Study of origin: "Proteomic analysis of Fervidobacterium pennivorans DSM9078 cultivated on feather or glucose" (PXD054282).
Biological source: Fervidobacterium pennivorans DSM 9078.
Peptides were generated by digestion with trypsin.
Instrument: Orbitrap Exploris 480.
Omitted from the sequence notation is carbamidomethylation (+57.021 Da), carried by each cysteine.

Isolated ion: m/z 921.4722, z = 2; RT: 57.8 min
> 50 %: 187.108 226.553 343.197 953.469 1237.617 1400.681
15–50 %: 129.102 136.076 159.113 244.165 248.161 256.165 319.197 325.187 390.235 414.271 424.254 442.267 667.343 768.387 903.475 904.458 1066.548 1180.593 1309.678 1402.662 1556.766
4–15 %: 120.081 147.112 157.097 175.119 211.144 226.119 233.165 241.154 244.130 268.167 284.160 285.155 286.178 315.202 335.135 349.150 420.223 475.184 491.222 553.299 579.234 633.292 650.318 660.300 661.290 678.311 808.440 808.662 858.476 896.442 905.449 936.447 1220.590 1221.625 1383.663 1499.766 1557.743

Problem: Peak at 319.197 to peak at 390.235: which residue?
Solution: A difference of 71.038 is observed; it matches alanine (A), residue mass 71.037.

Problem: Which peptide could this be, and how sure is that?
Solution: SVVGVYGNIGQTNYAATK
How sure: 0.99

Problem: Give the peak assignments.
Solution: 953.47: y9+ | 187.11: b2+ | 1400.68: y13+ | 343.20: b4+ | 1237.62: y12+ | 325.19: b4-H2O+ | 159.11: a2+ | 136.08: immonium Y | 1066.55: y10+ | 129.10: y1-H2O+ | 768.39: y7+ | 390.24: y4+ | 414.27: a5+ | 319.20: y3+ | 256.17: int VVG | 424.25: b5-H2O+ | 1180.59: y11+ | 248.16: y2+ | 667.34: y6+ | 1556.77: y15+ | 442.27: b5+ | 147.11: y1+ | 286.18: b3+ | 335.14: int YGN | 553.30: y5+ | 315.20: a4+ | 896.44: y8+ | 244.13: int AAT | 1383.66: y13-NH3+ | 936.45: y9-NH3+ | 157.10: int VG | 1220.59: y12-NH3+ | 226.12: int AAT-H2O | 285.16: int GNI | 268.17: b3-H2O+ | 349.15: int NYA | 650.32: y6-NH3+ | 1499.77: y14+

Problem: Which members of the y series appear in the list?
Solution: y1, y2, y3, y4, y5, y6, y7, y8, y9, y10, y11, y12, y13, y14 and y15.